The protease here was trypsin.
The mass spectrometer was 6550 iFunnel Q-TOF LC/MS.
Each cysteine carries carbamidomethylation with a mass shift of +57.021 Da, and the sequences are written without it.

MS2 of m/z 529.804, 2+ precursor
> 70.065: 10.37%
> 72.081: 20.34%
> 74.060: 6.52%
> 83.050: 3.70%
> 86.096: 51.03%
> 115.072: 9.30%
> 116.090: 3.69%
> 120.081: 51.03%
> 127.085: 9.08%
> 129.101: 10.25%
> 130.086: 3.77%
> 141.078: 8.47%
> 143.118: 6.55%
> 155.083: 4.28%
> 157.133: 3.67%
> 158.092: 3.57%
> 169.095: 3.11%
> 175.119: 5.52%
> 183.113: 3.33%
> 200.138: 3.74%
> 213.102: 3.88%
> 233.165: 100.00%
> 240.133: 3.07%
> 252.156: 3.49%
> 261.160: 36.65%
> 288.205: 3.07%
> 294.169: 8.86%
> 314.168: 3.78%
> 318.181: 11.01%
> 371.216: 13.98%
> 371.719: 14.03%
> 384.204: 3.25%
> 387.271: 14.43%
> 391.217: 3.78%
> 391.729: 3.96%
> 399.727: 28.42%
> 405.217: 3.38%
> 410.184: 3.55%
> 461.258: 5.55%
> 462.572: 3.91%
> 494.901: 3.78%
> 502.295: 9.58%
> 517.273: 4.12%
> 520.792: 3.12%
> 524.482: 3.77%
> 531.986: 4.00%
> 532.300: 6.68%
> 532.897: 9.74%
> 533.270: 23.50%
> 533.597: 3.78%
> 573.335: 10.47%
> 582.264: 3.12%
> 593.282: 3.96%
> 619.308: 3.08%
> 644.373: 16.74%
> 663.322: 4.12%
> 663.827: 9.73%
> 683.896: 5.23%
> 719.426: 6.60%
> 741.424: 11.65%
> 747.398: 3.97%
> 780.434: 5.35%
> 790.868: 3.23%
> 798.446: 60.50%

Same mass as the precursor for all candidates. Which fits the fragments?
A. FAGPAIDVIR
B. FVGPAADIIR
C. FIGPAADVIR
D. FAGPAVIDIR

FIGPAADVIR, candidate C. In terms of matched b and y ions, the counts are 4 for A, 2 for B, 12 for C and 2 for D.

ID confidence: high, 99%
What each peak is:
70.065	imm. P
72.081	imm. V
86.096	imm. L/I
120.081	imm. F
127.085	GP-CO internal
155.083	GP internal
158.092	y(1)-NH3
169.095	PA internal
175.119	y(1)
233.165	a(2)
240.133	PAA internal
261.160	b(2)
288.205	y(2)
318.181	b(3)
371.216	y(7)++
387.271	y(3)
391.217	y(8)-NH3++
399.727	y(8)++
502.295	y(4)
520.792	p-H2O++
573.335	y(5)
644.373	y(6)
741.424	y(7)
780.434	y(8)-H2O
798.446	y(8)